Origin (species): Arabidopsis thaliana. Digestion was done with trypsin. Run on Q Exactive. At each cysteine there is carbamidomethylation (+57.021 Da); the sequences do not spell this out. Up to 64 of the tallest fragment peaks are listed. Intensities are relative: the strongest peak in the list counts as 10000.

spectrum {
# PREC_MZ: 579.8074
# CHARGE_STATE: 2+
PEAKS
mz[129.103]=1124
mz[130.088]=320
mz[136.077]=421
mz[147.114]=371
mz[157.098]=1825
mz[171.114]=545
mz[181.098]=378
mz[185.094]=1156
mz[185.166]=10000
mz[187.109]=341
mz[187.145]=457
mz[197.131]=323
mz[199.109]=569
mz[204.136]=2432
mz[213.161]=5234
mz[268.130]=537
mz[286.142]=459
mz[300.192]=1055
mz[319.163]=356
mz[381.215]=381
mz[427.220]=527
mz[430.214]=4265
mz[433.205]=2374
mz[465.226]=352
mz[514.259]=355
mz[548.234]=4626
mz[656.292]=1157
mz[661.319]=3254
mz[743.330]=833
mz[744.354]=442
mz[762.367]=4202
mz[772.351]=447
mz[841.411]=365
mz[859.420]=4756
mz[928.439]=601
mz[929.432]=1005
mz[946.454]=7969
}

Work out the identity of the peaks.
mz,ion
147.114,y(1) +K
204.136,y(2) +G
319.163,y(3) +D
433.205,y(4) +N
548.234,y(5) +D
661.319,y(6) +I
762.367,y(7) +T
859.420,y(8) +P
430.214,y(8)^2+
946.454,y(9) +S
213.161,b(2) +LV
300.192,b(3) +S
129.103,y(1)-H2O
130.088,y(1)-NH3
187.109,y(2)-NH3
744.354,y(7)-H2O
841.411,y(8)-H2O
928.439,y(9)-H2O
929.432,y(9)-NH3
514.259,y(10)-H2O^2+
185.166,a(2)
157.098,int SP-CO
171.114,int PT-CO
181.098,int PT-H2O
185.094,int SP
199.109,int PT
268.130,int SPT-H2O
286.142,int SPT
427.220,int PTID
656.292,int PTIDND

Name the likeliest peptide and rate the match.
LVSPTIDNDGK, probability 0.99

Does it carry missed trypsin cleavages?
The peptide contains none.

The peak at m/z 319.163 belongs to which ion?
The peak at m/z 319.163 comes from y(3), that is, the last 3 residues (DGK), charge 1+.

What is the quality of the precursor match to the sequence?
The computed m/z is 579.8037; the error is therefore +6.4 ppm.

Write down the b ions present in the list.
b2 and b3.